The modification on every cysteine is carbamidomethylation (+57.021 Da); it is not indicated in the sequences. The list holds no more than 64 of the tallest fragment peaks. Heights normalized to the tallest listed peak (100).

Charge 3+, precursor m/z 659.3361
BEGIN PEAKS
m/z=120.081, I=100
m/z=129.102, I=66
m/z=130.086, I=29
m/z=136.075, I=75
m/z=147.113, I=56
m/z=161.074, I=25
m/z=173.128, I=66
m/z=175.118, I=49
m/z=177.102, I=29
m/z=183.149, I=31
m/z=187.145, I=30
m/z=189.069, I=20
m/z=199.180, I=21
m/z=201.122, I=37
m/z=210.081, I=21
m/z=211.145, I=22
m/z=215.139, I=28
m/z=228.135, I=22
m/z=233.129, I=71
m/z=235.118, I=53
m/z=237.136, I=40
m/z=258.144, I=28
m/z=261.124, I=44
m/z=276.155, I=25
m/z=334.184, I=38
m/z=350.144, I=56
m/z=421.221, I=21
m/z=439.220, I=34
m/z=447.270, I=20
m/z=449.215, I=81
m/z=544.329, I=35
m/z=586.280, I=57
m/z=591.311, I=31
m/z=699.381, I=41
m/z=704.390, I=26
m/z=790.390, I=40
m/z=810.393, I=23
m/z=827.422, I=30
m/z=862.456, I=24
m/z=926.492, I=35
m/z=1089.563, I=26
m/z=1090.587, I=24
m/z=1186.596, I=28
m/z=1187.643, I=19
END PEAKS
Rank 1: DPHVPIMPYVQIFYEK
Conf.: 0.99
Mods: none; Chemical formula: C95H138N20O24S; Monoisotopic mass: 1974.9914 Da; Backbone bonds with an ion: 11 of 15; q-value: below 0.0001; Protein match: Hyaluronidase-1 (Hyal1, Q76HN1); Protein's organism: Rattus norvegicus; Observed mass: 1974.986 Da; Residues whose order the peaks leave open: D1-H3, P5-M7
Ions assigned:
  120.081 imm(F)
  129.102 y1-H2O
  130.086 y1-NH3
  136.075 imm(Y)
  147.113 y1
  183.149 int. PI-CO
  211.145 int. PI
  228.135 int. VQ
  233.129 int. PY-CO
  235.118 int. PH
  237.136 int. HV
  258.144 y2-H2O
  261.124 int. PY
  276.155 y2
  334.184 int. PHV
  350.144 b3
  421.221 a4
  439.220 y3
  447.270 int. HVPI
  449.215 b4
  586.280 y4
  699.381 y5
  790.390 b7
  810.393 y6-NH3
  827.422 y6
  926.492 y7
  1089.563 y8
  1186.596 y9

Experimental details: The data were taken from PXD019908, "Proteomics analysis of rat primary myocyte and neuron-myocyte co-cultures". This sample is of Rattus norvegicus origin. Proteins were proteolysed with trypsin. The peptides were measured on Q Exactive.